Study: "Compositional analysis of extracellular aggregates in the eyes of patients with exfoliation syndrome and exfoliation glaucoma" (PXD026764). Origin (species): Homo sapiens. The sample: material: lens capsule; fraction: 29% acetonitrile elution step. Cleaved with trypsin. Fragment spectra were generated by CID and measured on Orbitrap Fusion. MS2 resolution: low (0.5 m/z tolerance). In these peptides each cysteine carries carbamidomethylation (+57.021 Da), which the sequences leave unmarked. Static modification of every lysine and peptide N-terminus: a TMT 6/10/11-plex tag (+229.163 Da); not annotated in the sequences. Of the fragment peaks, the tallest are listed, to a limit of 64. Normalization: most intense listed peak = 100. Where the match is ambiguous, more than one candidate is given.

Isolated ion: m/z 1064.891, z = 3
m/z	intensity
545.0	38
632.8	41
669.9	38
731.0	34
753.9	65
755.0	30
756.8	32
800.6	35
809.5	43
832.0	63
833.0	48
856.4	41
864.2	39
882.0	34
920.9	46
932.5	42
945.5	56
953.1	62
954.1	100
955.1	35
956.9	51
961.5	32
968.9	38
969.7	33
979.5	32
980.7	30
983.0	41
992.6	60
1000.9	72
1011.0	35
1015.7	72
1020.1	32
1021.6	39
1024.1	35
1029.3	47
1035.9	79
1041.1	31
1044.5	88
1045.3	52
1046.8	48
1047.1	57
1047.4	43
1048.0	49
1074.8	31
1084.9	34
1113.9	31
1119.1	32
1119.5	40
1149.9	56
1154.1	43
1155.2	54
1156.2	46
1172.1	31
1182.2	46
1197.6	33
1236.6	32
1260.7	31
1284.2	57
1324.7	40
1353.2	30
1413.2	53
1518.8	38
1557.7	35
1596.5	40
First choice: none found
Neutral mass: 3191.651 Da